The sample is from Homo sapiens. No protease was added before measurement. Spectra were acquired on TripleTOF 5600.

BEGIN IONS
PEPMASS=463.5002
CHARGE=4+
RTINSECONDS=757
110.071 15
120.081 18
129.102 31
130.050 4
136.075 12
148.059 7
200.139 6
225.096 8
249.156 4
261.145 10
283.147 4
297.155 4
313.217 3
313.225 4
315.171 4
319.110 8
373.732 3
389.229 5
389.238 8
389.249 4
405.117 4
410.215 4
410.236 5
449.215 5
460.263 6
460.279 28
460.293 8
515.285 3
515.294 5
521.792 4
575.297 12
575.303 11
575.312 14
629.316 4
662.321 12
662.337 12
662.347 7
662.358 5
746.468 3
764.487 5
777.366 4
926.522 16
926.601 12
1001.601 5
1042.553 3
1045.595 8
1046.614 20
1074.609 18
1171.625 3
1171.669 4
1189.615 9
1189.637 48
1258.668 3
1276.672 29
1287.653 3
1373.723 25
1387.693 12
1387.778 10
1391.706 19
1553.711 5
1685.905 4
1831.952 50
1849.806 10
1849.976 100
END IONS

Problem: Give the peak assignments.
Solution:
148.059 y1 +E
261.145 y2 +I
389.238 y3 +K
460.279 y4 +A
575.303 y5 +D
662.337 y6 +S
777.366 y7 +D
225.096 b2 +HS
410.215 b4 +GK
764.487 b7 +IKI
1074.609 b9 +YF
1189.637 b10 +D
1276.672 b11 +S
1391.706 b12 +D
130.050 y1-18
746.468 b7-18
373.732 b7-18(2+)
1171.625 b10-18
1258.668 b11-18
1685.905 b15-18
1046.614 a9
200.139 AK internal
313.225 AKI internal
315.171 DAK internal
110.071 imm H
120.081 imm F
136.075 imm Y

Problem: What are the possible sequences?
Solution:
- HSGKIKIYFDSDAKIE, probability 99%